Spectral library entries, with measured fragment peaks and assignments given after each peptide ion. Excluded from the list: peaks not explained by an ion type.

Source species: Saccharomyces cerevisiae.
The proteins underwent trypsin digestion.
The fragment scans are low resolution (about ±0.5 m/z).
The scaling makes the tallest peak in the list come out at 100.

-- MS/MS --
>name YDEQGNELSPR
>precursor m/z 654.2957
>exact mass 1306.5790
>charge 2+
| m/e | Abundance (%) | assignment |
| --- | --- | --- |
| 255.3 | 4 | y2-NH3 |
| 272.2 | 30 | y2 |
| 279.1 | 26 | b2 |
| 359.2 | 50 | y3 |
| 408.2 | 71 | b3 |
| 472.3 | 53 | y4 |
| 515.3 | 22 | y9++ |
| 536.2 | 56 | b4 |
| 601.4 | 32 | y5 |
| 602.4 | 4 | y5 13C |
| 715.4 | 30 | y6 |
| 772.4 | 100 | y7 |
| 773.4 | 42 | y7 13C |
| 883.5 | 15 | y8-NH3 |
| 1029.6 | 42 | y9 |
| 1144.6 | 23 | y10 |
P(correct): 99%

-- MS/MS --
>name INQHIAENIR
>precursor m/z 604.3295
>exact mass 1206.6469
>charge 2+
| m/e | Abundance (%) | assignment |
| --- | --- | --- |
| 228.2 | 21 | b2 |
| 356.2 | 16 | b3 |
| 402.3 | 7 | y3 |
| 426.8 | 25 | y7++ |
| 465.3 | 26 | a4 |
| 493.3 | 20 | b4 |
| 531.3 | 37 | y4 |
| 538.8 | 12 | y9-H2O++ |
| 547.8 | 57 | y9++ |
| 578.4 | 13 | a5 |
| 595.4 | 19 | parent-H2O++ |
| 606.4 | 27 | b5 |
| 607.4 | 9 | b5 13C |
| 677.4 | 17 | b6 |
| 715.4 | 100 | y6 |
| 716.5 | 31 | y6 13C |
| 852.5 | 58 | y7 |
| 853.5 | 11 | y7 13C |
| 980.6 | 10 | y8 |
P(correct): 99%

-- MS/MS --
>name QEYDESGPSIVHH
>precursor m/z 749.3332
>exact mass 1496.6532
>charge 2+
| m/e | Abundance (%) | assignment |
| --- | --- | --- |
| 421.2 | 29 | b3 |
| 505.3 | 22 | y4 |
| 685.3 | 38 | y12++ |
| 689.4 | 54 | y6 |
| 740.4 | 100 | parent-H2O++ |
| 746.4 | 73 | y7 |
| 752.3 | 24 | b6 |
| 833.5 | 51 | y8 |
| 834.5 | 20 | y8 13C |
P(correct): 99%

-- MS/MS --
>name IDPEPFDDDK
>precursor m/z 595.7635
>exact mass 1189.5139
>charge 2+
| m/e | Abundance (%) | assignment |
| --- | --- | --- |
| 262.2 | 10 | y2 |
| 368.7 | 10 | y6++ |
| 455.3 | 9 | b4 |
| 475.2 | 9 | y4-NH3 |
| 481.7 | 94 | y8++ |
| 492.2 | 7 | y4 |
| 539.3 | 9 | y9++ |
| 639.3 | 15 | y5 |
| 719.3 | 9 | y6-NH3 |
| 736.4 | 100 | y6 |
| 737.4 | 53 | y6 13C |
| 962.5 | 39 | y8 |
| 963.5 | 21 | y8 13C |
P(correct): 99%